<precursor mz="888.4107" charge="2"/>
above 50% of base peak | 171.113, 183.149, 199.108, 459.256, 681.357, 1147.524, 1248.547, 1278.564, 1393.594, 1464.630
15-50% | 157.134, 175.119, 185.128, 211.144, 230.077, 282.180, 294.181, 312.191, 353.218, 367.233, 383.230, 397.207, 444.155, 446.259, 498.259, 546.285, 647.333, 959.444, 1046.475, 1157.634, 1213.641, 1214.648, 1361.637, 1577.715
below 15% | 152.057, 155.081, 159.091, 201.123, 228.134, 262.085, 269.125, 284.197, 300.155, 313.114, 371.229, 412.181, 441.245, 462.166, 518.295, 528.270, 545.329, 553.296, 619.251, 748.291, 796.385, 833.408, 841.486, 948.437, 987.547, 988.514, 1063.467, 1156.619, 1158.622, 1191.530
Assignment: TPIADMTSYDYTLER [0.99]
PTMs: none
Chemical formula: C77H118N18O28S
Error: -0.9 ppm
Share of listed intensity explained: 53%
Bonds covered: 11 of 14
Precursor neutral mass: 1774.807 Da
What each peak is:
y12 1464.630
y11 1393.594
y9 1147.524
a2 171.113
y5 681.357
b2 199.108
internal PI-CO 183.149
y10 1278.564
y8 1046.475
b3 312.191
y1 175.119
internal PIAD 397.207
b5 498.259
internal PI 211.144
internal PIA 282.180
b4 383.230
y13 1577.715
y7 959.444
b3-H2O 294.181
y6 796.385
internal IAD 300.155
a3 284.197
y4 518.295
Likely also present: IAVSLAEGTQM(+15.99)NAIGGADDWTSPGGTK [z=3] - b2 185.128, b4 371.229, y5 459.256, y6 546.285, y7 647.333, y9 948.437, y10 1063.467, y12 1191.530, y13 1248.547, y14 1361.637

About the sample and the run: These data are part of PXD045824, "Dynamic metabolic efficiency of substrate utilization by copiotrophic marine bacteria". Organisms in this study: Alteromonas macleodii and Ruegeria pomeroyi DSS-3. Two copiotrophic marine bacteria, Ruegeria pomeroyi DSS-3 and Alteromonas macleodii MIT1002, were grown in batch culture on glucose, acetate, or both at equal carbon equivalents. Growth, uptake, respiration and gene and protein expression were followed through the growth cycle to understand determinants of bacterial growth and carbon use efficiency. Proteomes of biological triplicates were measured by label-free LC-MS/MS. Conditions of this sample: strain: DSS-3; material: cells; medium: glucose + acetate. Peptides were generated by digestion with trypsin. Instrument = Orbitrap Fusion.